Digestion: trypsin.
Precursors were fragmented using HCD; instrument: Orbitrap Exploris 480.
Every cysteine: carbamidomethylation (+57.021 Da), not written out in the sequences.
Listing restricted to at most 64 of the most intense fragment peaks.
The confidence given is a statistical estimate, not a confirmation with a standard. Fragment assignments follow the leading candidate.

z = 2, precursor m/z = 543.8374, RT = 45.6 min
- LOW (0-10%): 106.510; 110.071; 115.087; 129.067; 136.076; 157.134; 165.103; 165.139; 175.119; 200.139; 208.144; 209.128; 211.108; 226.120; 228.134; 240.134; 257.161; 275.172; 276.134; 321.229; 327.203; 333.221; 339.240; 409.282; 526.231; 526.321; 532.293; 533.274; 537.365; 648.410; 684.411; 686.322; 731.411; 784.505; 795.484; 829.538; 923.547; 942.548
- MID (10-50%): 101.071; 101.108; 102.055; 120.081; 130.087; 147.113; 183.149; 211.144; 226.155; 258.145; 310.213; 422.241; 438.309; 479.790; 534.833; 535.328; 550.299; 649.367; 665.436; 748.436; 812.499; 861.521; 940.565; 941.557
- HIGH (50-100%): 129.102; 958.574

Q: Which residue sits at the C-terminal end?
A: Lysine, symbol K.

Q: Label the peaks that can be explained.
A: 147.113 y1 +K; 275.172 y2 +Q; 422.241 y3 +F; 550.299 y4 +Q; 649.367 y5 +V; 748.436 y6 +V; 861.521 y7 +L; 958.574 y8 +P; 479.790 y8++; 226.155 b2 +KP; 339.240 b3 +L; 438.309 b4 +V; 665.436 b6 +VQ; 333.221 b6++; 812.499 b7 +F; 940.565 b8 +Q; 129.102 y1-H2O; 130.087 y1-NH3; 257.161 y2-H2O; 258.145 y2-NH3; 533.274 y4-NH3; 731.411 y6-NH3; 208.144 b2-H2O; 209.128 b2-NH3; 321.229 b3-H2O; 211.144 b4-NH3++; 648.410 b6-NH3; 795.484 b7-NH3; 101.108 a1; 784.505 a7; 534.833 precursor-H2O++; 535.328 precursor-NH3++; 200.139 VQ-CO internal; 228.134 VQ internal; 276.134 QF internal; 310.213 PLV internal; 327.203 VVQ internal; 409.282 PLVV internal; 684.411 PLVVQF internal; 101.071 imm(Q); 120.081 imm(F)

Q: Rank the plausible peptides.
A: KPLVVQFQK 99%

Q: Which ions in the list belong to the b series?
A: b2, b3, b4, b6, b7 and b8.

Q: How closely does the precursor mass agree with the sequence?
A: theoretical_mz=543.8371; error=+0.5 ppm.